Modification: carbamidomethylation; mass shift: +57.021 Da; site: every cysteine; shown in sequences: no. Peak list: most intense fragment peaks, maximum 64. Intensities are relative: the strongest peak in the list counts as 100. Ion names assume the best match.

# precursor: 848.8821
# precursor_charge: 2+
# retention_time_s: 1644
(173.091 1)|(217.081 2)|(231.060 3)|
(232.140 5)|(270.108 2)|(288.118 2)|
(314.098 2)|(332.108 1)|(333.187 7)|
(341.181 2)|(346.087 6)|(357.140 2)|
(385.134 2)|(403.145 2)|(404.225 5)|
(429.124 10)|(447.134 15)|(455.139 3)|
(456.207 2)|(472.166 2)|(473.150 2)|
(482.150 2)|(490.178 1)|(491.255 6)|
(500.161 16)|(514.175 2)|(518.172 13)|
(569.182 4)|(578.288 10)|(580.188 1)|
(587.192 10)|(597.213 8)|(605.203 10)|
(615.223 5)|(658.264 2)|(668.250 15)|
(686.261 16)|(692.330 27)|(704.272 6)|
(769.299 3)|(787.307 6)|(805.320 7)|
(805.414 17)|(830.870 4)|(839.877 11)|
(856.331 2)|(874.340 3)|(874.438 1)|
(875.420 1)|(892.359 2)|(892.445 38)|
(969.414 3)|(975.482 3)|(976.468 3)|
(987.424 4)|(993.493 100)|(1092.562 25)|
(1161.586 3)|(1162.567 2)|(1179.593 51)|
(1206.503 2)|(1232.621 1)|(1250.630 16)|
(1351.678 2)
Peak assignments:
- y10, 993.493
- y12, 1179.593
- y9, 892.445
- y7, 692.330
- y11, 1092.562
- y8, 805.414
- b7-H2O, 686.261
- b5-H2O, 500.161
- y13, 1250.630
- b4, 447.134
- b5, 518.172
- precursor-H2O++, 839.877
- b6-H2O, 587.192
- y6, 578.288
- b4-H2O, 429.124
- b6, 605.203
- b8, 805.320
- y3, 333.187
- b7, 704.272
- y5, 491.255
- b8-H2O, 787.307
- b3, 346.087
- y2, 232.140
- y4, 404.225
- b10-H2O, 987.424
- y10-NH3, 976.468
- b2, 231.060
- y12-H2O, 1161.586
- b9-H2O, 874.340
- y10-H2O, 975.482
- DTA-H2O internal, 270.108
- DT internal, 217.081
- DDTA internal, 403.145
- b12, 1206.503
- DTA internal, 288.118
- y14, 1351.678
- y12-NH3, 1162.567
- DDT-H2O internal, 314.098
- b9, 892.359
- a5, 490.178
- y9-NH3, 875.420
- DDT internal, 332.108
- y9-H2O, 874.438
- y13-H2O, 1232.621
- TA internal, 173.091
Candidates, best first: {"DDDTASVTSLNSSATGR": "confident"}
Backbone bonds with an ion: 14 of 16 | Neutral mass: 1695.750 Da

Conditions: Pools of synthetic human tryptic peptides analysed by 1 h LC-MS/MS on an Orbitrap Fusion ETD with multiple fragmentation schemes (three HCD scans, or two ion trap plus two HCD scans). The sample: run type: standard. Fragmentation technique: HCD. Source: synthetic peptides.